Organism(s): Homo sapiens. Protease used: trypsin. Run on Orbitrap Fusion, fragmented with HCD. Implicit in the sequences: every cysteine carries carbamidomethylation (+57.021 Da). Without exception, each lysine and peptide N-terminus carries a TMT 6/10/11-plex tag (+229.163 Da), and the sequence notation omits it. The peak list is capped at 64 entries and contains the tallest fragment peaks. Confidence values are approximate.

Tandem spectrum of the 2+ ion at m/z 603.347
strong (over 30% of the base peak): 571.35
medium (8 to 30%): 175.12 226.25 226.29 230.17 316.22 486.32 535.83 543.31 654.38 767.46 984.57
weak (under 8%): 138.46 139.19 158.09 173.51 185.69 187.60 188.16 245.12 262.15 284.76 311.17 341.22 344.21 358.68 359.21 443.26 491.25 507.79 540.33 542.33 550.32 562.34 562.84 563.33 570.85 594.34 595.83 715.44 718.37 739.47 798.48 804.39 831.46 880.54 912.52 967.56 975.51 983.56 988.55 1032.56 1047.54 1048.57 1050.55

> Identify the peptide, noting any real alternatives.
NM(ox)INIISR (0.99)

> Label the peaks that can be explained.
158.09 is y1-NH3, 175.12 is y1, 230.17 is whole tag, 245.12 is y2-NH3, 262.15 is y2, 316.22 is a1, 344.21 is b1, 491.25 is b2, 540.33 is b3-CH4SO, 571.35 is p-CH4SO^2+, 594.34 is p-H2O^2+, 654.38 is b4-CH4SO, 715.44 is y6, 718.37 is b4, 767.46 is b5-CH4SO, 798.48 is y7-CH4SO, 831.46 is b5, 880.54 is b6-CH4SO

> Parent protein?
Arginine--tRNA ligase, cytoplasmic (RARS1, P54136), residues 72 to 79.